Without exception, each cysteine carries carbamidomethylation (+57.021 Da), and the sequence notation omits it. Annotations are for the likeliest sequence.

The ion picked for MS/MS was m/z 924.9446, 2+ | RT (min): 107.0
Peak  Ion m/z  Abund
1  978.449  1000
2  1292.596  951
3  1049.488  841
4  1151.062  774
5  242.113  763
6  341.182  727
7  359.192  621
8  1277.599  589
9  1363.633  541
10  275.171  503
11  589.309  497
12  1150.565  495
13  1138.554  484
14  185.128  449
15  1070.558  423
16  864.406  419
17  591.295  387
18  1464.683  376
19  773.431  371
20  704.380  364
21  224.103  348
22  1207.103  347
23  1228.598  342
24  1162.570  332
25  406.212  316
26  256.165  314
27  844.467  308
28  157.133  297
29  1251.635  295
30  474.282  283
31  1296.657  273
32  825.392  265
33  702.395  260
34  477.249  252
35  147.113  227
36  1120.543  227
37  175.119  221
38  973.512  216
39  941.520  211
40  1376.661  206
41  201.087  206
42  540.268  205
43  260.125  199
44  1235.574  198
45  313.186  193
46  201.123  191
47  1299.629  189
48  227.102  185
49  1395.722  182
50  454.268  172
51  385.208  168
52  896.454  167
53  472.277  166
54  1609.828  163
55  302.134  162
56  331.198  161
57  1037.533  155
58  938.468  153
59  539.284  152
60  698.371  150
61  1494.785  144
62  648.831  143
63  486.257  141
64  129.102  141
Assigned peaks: {"a2": 157.133, "y1": 175.119, "b2": 185.128, "b3": 256.165, "int AET": 302.134, "b4": 385.208, "y3": 474.282, "b5": 486.257, "b6-H2O": 539.284, "y4": 589.309, "y5": 702.395, "y6": 773.431, "y7": 844.467, "y8": 973.512, "y9": 1120.543, "y11-CH4SO": 1228.598, "y10": 1235.574, "y11": 1292.596, "y12-CH4SO": 1299.629, "y12": 1363.633, "y13": 1464.683}
Plausible peptides:
1) ALAETAGDM(+15.99)EAAIDWLR - 0.99
Calculated monoisotopic mass: 1847.8724 Da
Explained intensity: 31%
Neutral mass: 1847.875 Da
Residues whose order the peaks leave open: A1-L2, W15-L16
Apparently also in the isolation window: GTTVIGNAAREPEVVDLANCLNAMGAK (3+), giving y1 147.113, b3 260.125, y3 275.171, b4 359.192, y4 406.212, b5 472.277, y5 477.249, y6 591.295, y7 704.380, y8 864.406, b10 941.520, y9 978.449, y10 1049.488, b11 1070.558, y11 1162.570, y12 1277.599, b13 1296.657, y13 1376.661, b14 1395.722, b15 1494.785, b16 1609.828

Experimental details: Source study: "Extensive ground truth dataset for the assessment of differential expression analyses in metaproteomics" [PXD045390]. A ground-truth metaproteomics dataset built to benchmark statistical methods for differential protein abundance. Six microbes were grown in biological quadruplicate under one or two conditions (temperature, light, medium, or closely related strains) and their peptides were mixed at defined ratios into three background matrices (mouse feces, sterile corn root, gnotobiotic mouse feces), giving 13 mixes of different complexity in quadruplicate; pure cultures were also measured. The protein sample was treated with trypsin for digestion. Instrument used: Orbitrap Exploris 480. Fragmentation used: HCD.